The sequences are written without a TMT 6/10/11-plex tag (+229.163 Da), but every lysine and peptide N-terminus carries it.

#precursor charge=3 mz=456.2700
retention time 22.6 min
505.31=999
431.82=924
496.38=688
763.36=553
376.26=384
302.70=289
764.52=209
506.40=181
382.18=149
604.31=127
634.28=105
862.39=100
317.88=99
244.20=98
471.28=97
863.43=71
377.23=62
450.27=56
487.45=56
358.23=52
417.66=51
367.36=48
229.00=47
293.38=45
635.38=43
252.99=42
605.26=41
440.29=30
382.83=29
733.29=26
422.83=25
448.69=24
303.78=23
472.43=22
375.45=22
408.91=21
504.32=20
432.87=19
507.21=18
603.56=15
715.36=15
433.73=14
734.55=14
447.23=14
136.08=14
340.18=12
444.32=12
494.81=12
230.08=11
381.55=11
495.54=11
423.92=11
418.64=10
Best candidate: QIYEVEK, probability 99%
Modifications: only the fixed ones
Elemental formula: C57[13C]8H105N11[15N]2O18
Monoisotopic mass: 1365.7910 Da
Precursor mass error: -2.0 ppm
Intensity explained: 88%
Bonds covered: 5 of 6
Neutral mass: 1365.788 Da
Marked peaks: Y immonium 136.08 | y3^2 302.70 | b3^2 317.88 | y4^2 367.36 | y1 376.26 | y1+i 377.23 | b4^2 382.18 | b5-H2O^2 422.83 | b5^2 431.82 | y5^2 448.69 | prec-H2O^3 450.27 | b2 471.28 | b2+i 472.43 | b6^2 496.38 | y2 505.31 | y2+i 506.40 | y3 604.31 | y3+i 605.26 | b3 634.28 | b3+i 635.38 | y4 733.29 | b4 763.36 | b4+i 764.52 | b5 862.39 | b5+i 863.43

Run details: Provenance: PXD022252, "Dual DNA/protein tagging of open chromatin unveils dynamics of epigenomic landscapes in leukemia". Sample species: Homo sapiens. Sample conditions: material: nuclear lysate; extract: streptavidin enrichment of biotin-tagged chromatin proteins. Digestion was done with trypsin. Peptides were fragmented with CID and the spectra were recorded on LTQ Orbitrap. The fragment scans are low resolution (about ±0.5 m/z).